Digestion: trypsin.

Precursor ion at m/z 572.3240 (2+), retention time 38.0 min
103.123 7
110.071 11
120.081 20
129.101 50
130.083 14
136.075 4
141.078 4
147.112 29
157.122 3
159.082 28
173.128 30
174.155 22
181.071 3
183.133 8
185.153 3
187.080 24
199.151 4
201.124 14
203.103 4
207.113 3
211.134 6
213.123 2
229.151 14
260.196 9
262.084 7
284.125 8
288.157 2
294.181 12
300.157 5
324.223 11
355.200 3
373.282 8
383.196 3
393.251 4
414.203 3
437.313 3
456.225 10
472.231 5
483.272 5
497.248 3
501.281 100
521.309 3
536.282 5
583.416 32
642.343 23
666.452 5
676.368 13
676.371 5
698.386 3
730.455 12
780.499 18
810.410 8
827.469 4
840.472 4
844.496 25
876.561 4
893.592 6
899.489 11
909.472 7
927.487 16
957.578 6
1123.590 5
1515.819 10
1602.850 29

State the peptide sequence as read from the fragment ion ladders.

The precursor at m/z 572.3240, charge 2+, has a neutral mass of 1142.633 Da.

y series, C-terminal residue first, counted from water plus a proton (19.018):
y1 147.112: +128.094 = K
y2 260.196: +113.084 = L/I
y3 373.282: +113.086 = L/I
y5 583.416: +210.134 = a gap that could be L/I + P
y6 730.455: +147.039 = M(+15.99)
y7 844.496: +114.041 = N
y8 957.578: +113.082 = L/I
The last y ion falls 186.06 short of MH+, which corresponds to a gap that could be W, or A + D, or E + G

b ions in order from the N-terminus, measured from a proton (1.007):
b 300.157: +299.150 = a gap that could be L/I + W
b 414.203: +114.046 = N

So far the sequence reads <gap 186.06>LNM[Oxidation]<gap 210.134>LLK, with masses in place of the unread parts. L = Leu or Ile.

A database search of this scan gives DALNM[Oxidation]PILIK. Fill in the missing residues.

The gap of 186.06 is DA, calculated 186.064.
The gap of 210.134 is PI, calculated 210.137.
Calculated mass 1142.637 Da; observed 1142.633 Da.

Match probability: 99%
Fragment annotation: y_1-H2O+ = 129.10, y_1+ = 147.11, y_2+ = 260.20, b_3+ = 300.16, y_3+ = 373.28, b_4+ = 414.20, y_5+ = 583.42, y_6-CH4SO+ = 666.45, y_6+ = 730.46, y_7-CH4SO+ = 780.50, y_7-NH3+ = 827.47, y_7+ = 844.50, y_8+ = 957.58